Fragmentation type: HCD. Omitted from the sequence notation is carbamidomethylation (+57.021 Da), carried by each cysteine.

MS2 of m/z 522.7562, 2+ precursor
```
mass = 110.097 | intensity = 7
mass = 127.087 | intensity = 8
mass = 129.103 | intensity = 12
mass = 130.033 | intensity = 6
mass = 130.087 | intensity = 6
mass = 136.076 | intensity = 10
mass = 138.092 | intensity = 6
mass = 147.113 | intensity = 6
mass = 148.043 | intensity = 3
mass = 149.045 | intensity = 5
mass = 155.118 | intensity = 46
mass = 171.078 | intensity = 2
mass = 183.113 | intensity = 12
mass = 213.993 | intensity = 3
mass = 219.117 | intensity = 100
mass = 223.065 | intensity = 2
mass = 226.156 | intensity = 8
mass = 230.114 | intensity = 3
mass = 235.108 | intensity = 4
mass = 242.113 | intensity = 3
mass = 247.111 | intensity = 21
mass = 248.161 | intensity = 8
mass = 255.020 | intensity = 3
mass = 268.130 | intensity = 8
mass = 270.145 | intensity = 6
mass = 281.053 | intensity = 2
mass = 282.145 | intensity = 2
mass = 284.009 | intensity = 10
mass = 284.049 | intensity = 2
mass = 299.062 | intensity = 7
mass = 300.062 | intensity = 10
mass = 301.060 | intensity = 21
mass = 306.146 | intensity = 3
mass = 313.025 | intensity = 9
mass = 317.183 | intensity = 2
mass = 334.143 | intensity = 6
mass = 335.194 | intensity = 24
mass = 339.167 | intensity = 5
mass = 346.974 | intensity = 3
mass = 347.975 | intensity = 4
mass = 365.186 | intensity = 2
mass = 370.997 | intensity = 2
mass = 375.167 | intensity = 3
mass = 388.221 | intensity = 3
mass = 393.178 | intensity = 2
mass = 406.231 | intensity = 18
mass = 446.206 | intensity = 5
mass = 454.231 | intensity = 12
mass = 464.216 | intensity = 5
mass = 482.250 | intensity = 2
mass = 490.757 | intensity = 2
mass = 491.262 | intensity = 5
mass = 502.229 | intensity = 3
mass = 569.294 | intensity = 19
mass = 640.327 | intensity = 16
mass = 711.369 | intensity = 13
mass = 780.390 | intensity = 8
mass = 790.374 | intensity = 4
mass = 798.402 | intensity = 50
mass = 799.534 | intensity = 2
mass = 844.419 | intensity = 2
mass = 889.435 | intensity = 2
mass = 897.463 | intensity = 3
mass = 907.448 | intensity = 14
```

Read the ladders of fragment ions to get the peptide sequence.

With a charge of 2+, the precursor at m/z 522.7562 amounts to 1043.498 Da as a neutral molecule.

Series: y; read from: C-terminus; start: water plus a proton (19.018):
y1 147.113: +128.095 = K
y2 248.161: +101.048 = T
y3 335.194: +87.033 = S
y4 406.231: +71.037 = A
y5 569.294: +163.063 = Y
y6 640.327: +71.033 = A
y7 711.369: +71.042 = A
y8 798.402: +87.033 = S
y9 897.463: +99.061 = V
The whole peptide (MH+) lies 147.04 above the last y ion, matching M(+15.99)

We read the b series from the N-terminus, starting from a proton (1.007):
b2 247.111: +246.104 = a gap consistent with M(+15.99) + V
b3 334.143: +87.032 = S

So the match is M[Oxidation]VSAAYASTK, and its mass works out to 1043.496 Da.

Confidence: 99%
Peak labels: y1 = 147.113, y2 = 248.161, y3 = 335.194, y4 = 406.231, y5 = 569.294, y6 = 640.327, y7 = 711.369, y8 = 798.402, y9 = 897.463, b2 = 247.111, b3 = 334.143, y1-H2O = 129.103, y1-NH3 = 130.087, y3-H2O = 317.183, y4-H2O = 388.221, y8-H2O = 780.390, b2-CH4SO = 183.113, b3-CH4SO = 270.145, a2 = 219.117, a3 = 306.146, parent-CH4SO 2+ = 490.757, int. SAA = 230.114, int. AY = 235.108, int. SAAY = 393.178, imm Y = 136.076